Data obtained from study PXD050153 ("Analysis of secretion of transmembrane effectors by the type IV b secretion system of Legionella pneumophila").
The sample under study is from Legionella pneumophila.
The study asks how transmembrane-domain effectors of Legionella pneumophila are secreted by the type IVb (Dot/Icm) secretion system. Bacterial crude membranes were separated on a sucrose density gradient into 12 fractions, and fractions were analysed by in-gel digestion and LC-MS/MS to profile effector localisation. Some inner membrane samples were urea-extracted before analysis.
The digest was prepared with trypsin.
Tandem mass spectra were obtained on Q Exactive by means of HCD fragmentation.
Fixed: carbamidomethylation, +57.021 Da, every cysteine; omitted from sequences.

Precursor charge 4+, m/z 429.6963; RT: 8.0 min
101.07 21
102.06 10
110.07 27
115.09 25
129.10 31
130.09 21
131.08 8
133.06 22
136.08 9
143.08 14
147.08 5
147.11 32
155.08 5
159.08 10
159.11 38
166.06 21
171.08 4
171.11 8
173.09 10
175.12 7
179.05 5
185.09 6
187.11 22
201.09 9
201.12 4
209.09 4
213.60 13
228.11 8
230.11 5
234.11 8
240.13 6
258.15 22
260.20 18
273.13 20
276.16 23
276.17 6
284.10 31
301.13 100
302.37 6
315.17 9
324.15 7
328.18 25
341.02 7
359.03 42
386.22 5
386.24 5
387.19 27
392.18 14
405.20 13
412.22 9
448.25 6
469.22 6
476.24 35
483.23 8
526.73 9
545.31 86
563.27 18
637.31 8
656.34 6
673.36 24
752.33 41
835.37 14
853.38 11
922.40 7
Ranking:
1. YHPDRNPGDTSAEEK	0.99
Modified residues: none
Chemical formula: C71H106N22O28
Mass error: +0.8 ppm
Matched intensity: 41%
Backbone bonds with an ion: 9 of 14
Taxon: Legionella pneumophila
Neutral mass: 1714.756 Da
Order not fixed by the main ion series: Y1-H2, P3-N6, P7-G8
What each peak is:
102.06,E immonium
110.07,H immonium
129.10,y1-H2O+
130.09,y1-NH3+
136.08,Y immonium
147.11,y1+
258.15,y2-H2O+
273.13,a2+
276.16,y2+
301.13,b2+
324.15,y6-NH3++
387.19,y3-H2O+
392.18,b6++
405.20,y3+
469.22,b8++
476.24,y4+
483.23,internal PDRN
526.73,b9++
563.27,y5+
637.31,internal PDRNPG